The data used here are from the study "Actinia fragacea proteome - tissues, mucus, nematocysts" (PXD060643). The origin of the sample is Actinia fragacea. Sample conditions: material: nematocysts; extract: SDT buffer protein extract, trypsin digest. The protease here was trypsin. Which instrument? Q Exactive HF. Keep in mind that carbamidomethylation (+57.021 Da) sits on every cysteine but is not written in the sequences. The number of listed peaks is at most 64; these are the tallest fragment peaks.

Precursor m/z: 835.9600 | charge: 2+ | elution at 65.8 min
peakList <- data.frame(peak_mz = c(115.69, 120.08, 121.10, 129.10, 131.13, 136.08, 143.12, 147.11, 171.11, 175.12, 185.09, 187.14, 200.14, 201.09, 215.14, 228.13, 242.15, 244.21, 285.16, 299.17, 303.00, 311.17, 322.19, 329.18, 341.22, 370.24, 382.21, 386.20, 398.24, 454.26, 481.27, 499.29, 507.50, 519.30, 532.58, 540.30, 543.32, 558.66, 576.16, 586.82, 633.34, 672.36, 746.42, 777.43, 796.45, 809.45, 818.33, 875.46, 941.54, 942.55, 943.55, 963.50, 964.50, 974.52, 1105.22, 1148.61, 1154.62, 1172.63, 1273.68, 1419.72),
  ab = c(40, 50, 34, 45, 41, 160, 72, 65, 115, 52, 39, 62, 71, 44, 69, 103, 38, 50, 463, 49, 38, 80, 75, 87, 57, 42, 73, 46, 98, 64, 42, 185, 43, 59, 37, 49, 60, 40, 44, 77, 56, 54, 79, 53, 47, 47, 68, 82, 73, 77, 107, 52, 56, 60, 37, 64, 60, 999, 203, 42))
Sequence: AVNLTPTVELNGLAMK - 99%
Mods: none; Elemental formula: C73H127N19O23S; Monoisotopic mass: 1669.9073 Da; Intensity explained: 65%; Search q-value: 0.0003; Protein: Double-stranded RNA-binding protein Staufen homolog 2-like (LOC116286494, A0A6P8GZE2); Protein positions: 83-98; Measured neutral mass: 1669.905 Da; Order taken from the database: A1-V2, P6-T7, G12-M15
Annotated peaks: y1-H2O at 129.10, a2 at 143.12, y1 at 147.11, b2 at 171.11, internal LT-CO at 187.14, internal NL-CO at 200.14, internal LT at 215.14, internal NL at 228.13, internal GLA at 242.15, b3 at 285.16, internal NLT-H2O at 311.17, internal NLT at 329.18, a4 at 370.24, b4 at 398.24, b5-H2O at 481.27, b5 at 499.29, y5 at 519.30, internal PTVEL at 540.30, y11^2+ at 586.82, y6 at 633.34, y7 at 746.42, b8 at 796.45, y8 at 875.46, y9 at 974.52, y11-H2O at 1154.62, y11 at 1172.63, y12 at 1273.68